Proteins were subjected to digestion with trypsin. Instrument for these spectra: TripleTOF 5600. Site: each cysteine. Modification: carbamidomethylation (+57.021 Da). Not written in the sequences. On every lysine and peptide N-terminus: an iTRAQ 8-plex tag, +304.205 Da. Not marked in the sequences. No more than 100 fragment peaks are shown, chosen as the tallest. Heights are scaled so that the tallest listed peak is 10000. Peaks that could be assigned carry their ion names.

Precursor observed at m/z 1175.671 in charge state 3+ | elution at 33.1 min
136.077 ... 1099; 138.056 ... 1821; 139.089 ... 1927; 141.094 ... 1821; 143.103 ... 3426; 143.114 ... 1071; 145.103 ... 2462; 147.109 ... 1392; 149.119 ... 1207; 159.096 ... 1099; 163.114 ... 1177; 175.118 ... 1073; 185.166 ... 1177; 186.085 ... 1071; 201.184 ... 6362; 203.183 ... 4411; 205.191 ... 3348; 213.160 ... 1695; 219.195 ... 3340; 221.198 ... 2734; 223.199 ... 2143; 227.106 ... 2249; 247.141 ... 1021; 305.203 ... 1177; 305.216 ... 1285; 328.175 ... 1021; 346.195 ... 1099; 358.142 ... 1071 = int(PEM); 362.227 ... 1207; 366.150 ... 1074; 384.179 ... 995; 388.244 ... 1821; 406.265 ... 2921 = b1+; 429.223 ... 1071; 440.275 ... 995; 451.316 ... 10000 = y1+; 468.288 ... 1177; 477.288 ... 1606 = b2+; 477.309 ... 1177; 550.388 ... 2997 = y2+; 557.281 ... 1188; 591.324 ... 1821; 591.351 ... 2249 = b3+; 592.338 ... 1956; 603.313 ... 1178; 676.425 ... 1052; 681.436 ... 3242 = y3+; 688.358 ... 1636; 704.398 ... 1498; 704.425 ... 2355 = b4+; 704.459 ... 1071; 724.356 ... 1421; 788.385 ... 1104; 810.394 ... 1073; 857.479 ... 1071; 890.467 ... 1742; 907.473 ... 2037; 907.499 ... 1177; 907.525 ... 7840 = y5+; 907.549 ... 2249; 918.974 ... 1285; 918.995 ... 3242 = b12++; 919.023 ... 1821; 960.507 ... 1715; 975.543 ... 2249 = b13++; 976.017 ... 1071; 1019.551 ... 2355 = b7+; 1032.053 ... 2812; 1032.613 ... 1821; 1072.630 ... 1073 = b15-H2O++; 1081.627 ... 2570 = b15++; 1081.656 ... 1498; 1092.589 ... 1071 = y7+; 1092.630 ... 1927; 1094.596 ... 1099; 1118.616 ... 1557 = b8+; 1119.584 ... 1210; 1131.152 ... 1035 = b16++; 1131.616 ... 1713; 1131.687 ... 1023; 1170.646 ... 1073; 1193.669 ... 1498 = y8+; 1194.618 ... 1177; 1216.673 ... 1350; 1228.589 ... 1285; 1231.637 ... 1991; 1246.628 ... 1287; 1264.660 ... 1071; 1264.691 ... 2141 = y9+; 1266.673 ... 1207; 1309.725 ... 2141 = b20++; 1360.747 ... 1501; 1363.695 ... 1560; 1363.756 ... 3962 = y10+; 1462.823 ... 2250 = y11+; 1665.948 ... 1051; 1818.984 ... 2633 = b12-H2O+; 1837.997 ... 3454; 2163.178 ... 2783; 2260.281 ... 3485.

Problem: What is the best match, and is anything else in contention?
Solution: TANLGEEVNKGDILVVATGQPEMVK
Estimated confidence: high, 99%

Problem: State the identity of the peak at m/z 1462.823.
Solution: m/z 1462.823 = y11+; the last 11 residues (VVATGQPEMVK), charge 1+.

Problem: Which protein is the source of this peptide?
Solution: C-1-tetrahydrofolate synthase, cytoplasmic (MTHFD1, A0ABI8A560), residues 199 to 223.

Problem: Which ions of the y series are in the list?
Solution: y1, y2, y3, y5, y7, y8, y9, y10 and y11.

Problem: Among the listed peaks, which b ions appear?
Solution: b1, b2, b3, b4, b7, b8, b12, b13, b15, b16 and b20.